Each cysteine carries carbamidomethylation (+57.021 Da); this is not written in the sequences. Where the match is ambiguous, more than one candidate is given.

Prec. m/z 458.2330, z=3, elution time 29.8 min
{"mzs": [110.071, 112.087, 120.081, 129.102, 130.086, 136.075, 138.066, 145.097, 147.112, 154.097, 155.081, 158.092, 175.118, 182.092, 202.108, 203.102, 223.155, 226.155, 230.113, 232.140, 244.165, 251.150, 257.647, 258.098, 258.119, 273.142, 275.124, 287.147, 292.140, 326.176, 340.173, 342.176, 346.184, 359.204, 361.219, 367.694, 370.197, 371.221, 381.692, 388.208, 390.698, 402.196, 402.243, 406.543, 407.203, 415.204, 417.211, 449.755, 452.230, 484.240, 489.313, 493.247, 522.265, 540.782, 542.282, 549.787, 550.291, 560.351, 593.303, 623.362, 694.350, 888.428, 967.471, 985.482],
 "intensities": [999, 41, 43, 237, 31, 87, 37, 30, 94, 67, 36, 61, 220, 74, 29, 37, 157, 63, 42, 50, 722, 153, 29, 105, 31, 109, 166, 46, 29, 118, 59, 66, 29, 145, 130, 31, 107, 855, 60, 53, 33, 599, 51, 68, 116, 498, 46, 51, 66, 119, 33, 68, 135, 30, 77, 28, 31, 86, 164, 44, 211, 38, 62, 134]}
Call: HHLPGHTAYPSR
Confidence in the match: very high, 99%
PTMs: none | Chemical formula: C61H89N21O16 | Calculated mass: 1371.6796 Da | Bond coverage: 9 of 11 | Precursor neutral mass: 1371.677 Da
Ions assigned: imm H = 110.071; imm R-NH3 = 112.087; imm Y = 136.075; b2(2+) = 138.066; PG internal = 155.081; y1-NH3 = 158.092; y1 = 175.118; HL-CO internal = 223.155; HL internal = 251.150; b2 = 275.124; PGH internal = 292.140; b6(2+) = 340.173; y3-NH3 = 342.176; y3 = 359.204; b3-H2O = 370.197; b7-H2O(2+) = 381.692; b3 = 388.208; b7(2+) = 390.698; y7-H2O(2+) = 407.203; b8-H2O(2+) = 417.211; prec-H2O(3+) = 452.230; y9-H2O(2+) = 484.240; y9(2+) = 493.247; y4 = 522.265; y10-H2O(2+) = 540.782; b5 = 542.282; y10(2+) = 549.787; y10(2+)+i = 550.291; y5 = 593.303; y6 = 694.350; y8 = 888.428; y9-H2O = 967.471; y9 = 985.482

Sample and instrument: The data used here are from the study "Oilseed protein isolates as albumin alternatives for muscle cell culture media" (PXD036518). Conditions of this sample: organism: Brassica napus; material: rapeseed protein isolate; extract: alkaline extraction, acid precipitation, soluble at pH 7.2, ultrafiltration 3 kDa. Digest: trypsin. Spectra were recorded on Orbitrap Exploris 480 using HCD fragmentation.